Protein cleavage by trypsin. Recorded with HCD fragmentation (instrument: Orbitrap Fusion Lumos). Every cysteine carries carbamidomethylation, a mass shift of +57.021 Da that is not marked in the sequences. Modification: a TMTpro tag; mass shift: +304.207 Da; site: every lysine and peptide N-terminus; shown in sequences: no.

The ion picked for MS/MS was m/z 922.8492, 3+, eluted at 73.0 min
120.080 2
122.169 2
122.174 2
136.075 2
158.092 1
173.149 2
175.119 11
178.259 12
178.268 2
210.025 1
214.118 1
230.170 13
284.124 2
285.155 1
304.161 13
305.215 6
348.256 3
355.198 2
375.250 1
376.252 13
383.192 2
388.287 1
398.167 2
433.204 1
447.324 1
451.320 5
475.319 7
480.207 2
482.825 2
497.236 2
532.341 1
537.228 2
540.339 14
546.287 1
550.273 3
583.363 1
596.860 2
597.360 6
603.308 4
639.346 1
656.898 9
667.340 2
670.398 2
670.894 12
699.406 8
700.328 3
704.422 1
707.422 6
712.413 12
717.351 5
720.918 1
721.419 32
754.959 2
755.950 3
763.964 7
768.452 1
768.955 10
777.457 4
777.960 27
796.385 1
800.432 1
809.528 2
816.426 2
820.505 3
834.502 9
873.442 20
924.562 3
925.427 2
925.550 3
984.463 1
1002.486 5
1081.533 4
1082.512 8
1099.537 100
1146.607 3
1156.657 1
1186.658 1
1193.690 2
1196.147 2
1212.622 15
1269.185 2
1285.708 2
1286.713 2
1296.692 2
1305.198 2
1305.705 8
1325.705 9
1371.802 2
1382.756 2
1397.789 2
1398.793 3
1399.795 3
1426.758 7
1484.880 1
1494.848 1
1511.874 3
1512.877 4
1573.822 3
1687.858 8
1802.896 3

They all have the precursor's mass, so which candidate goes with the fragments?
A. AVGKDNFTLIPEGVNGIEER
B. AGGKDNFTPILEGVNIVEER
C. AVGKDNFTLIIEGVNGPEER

A (AVGKDNFTLIPEGVNGIEER).

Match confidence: 99%
Ions assigned: 120.080 -> imm F | 158.092 -> y(1)-NH3 | 175.119 -> y(1) | 214.118 -> int(VN) | 284.124 -> int(PEG) | 285.155 -> int(NGI) | 304.161 -> y(2) | 305.215 -> intact tag | 348.256 -> a(1) | 376.252 -> b(1) | 383.192 -> int(PEGV) | 433.204 -> y(3) | 447.324 -> a(2) | 475.319 -> b(2) | 482.825 -> b(4)++ | 497.236 -> int(PEGVN) | 532.341 -> b(3) | 540.339 -> b(5)++ | 546.287 -> y(4) | 550.273 -> y(10)++ | 597.360 -> b(6)++ | 603.308 -> y(5) | 670.894 -> b(7)++ | 700.328 -> y(6)-NH3 | 704.422 -> int(VGKD) | 712.413 -> b(8)-H2O++ | 717.351 -> y(6) | 721.419 -> b(8)++ | 768.955 -> b(9)-H2O++ | 777.960 -> b(9)++ | 816.426 -> y(7) | 834.502 -> b(10)++ | 873.442 -> y(8) | 1002.486 -> y(9) | 1081.533 -> y(10)-H2O | 1082.512 -> y(10)-NH3 | 1099.537 -> y(10) | 1146.607 -> y(18)++ | 1196.147 -> y(19)++ | 1212.622 -> y(11) | 1325.705 -> y(12) | 1426.758 -> y(13) | 1573.822 -> y(14) | 1687.858 -> y(15) | 1802.896 -> y(16)